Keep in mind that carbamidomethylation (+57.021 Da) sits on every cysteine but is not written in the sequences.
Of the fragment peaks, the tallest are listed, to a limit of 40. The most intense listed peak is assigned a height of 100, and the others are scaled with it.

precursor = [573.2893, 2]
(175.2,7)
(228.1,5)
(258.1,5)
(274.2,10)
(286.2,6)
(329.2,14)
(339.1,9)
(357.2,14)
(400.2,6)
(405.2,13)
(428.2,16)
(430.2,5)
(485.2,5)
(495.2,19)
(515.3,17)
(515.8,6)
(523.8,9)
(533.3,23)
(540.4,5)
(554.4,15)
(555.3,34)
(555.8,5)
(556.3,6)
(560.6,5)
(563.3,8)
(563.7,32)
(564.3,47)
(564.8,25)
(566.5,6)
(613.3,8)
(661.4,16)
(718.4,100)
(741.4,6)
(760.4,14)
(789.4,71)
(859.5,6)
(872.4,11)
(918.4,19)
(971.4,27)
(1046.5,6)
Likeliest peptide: VGAEAGQQMVR
Confidence: almost certain, 99%
Calculated mass: 1144.5659 Da
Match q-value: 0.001
Observed mass: 1144.564 Da
Peaks accounted for: 718.4: y(6) | 789.4: y(7) | 564.3: p-H2O²⁺ | 971.4: b(10) | 533.3: y(4) | 495.2: y(9)²⁺ | 918.4: y(8) | 515.3: y(4)-H2O | 428.2: b(5) | 661.4: y(5) | 329.2: a(4) | 357.2: b(4) | 405.2: y(3) | 872.4: b(9) | 274.2: y(2) | 339.1: b(4)-H2O | 523.8: y(10)²⁺ | 613.3: b(7) | 175.2: y(1) | 741.4: b(8) | 400.2: a(5) | 1046.5: y(10) | 228.1: b(3) | 485.2: b(6)

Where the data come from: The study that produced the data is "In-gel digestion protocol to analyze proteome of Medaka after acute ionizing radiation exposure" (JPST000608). The digestion used trypsin. Fragment masses are of low resolution, good to about 0.5 m/z.